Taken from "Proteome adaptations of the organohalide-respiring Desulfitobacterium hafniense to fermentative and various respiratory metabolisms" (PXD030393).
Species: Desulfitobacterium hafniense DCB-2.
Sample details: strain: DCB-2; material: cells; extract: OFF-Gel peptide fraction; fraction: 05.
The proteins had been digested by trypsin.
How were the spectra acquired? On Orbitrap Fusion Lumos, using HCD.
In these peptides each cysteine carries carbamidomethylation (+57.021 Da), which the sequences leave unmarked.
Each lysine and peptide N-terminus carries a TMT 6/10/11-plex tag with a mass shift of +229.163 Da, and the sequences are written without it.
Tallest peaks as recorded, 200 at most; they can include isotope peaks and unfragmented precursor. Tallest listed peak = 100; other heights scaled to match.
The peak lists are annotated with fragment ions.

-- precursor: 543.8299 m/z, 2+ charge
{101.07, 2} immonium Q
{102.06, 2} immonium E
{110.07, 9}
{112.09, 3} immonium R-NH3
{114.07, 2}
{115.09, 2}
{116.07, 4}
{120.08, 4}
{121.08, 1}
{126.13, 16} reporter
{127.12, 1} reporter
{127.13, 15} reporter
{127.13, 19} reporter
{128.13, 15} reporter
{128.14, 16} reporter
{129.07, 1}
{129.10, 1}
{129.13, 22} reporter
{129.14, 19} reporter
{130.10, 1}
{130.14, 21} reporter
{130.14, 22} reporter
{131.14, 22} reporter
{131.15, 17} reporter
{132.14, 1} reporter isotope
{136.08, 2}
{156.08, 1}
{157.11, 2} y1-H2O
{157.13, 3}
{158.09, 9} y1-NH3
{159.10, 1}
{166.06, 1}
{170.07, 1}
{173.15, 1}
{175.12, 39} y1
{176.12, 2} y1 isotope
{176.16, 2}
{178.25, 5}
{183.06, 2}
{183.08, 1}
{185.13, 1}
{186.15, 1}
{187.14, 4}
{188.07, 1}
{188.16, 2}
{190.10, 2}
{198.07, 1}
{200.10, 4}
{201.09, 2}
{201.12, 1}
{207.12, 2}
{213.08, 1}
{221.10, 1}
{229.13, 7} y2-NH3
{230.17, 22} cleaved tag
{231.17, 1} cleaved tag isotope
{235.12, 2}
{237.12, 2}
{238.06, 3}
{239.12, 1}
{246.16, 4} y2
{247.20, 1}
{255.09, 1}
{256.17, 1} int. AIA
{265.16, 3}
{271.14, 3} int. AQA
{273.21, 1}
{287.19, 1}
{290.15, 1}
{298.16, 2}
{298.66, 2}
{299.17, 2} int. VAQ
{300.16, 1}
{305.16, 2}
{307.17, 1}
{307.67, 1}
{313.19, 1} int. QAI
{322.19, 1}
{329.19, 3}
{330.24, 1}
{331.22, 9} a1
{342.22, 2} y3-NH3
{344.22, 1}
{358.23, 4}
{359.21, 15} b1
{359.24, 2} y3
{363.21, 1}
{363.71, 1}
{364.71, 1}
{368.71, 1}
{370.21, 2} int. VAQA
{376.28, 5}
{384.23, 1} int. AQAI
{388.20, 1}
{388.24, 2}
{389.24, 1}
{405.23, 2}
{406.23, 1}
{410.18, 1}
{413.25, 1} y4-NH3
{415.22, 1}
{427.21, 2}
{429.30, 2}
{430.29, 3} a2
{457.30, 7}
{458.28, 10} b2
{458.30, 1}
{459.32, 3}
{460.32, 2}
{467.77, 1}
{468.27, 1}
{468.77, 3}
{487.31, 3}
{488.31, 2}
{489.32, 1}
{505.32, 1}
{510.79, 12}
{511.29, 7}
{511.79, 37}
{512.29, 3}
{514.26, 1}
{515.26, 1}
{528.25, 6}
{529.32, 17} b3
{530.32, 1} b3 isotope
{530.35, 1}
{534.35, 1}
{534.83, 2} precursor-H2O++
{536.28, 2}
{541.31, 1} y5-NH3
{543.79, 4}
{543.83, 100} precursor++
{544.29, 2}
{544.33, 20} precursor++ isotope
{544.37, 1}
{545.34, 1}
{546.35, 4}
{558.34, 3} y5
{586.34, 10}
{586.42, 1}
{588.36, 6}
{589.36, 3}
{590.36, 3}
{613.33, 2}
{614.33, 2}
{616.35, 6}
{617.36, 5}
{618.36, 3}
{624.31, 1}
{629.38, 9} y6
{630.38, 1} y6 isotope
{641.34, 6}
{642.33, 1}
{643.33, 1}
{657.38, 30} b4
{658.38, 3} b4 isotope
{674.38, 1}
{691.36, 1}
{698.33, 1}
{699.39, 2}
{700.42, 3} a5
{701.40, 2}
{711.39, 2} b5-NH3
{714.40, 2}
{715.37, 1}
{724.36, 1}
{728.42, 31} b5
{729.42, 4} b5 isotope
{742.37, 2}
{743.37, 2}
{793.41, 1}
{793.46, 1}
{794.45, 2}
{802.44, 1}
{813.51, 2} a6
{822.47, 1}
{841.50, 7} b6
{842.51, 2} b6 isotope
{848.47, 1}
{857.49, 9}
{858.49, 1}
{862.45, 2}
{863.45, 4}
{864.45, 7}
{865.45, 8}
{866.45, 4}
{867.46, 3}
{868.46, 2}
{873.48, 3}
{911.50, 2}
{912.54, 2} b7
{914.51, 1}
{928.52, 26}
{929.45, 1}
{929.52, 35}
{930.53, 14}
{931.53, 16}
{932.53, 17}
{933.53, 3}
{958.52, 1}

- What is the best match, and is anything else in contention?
  EVAQAIAR, very high

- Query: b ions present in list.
  b1, b2, b3, b4, b5, b6 and b7.

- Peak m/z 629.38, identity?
  Peak m/z 629.38 -> y6: the last 6 residues (AQAIAR), charge 1+.

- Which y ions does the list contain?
  y1, y2, y3, y5 and y6.

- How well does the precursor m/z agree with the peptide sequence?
  With a calculated m/z of 543.8271, the error comes to +5.2 ppm.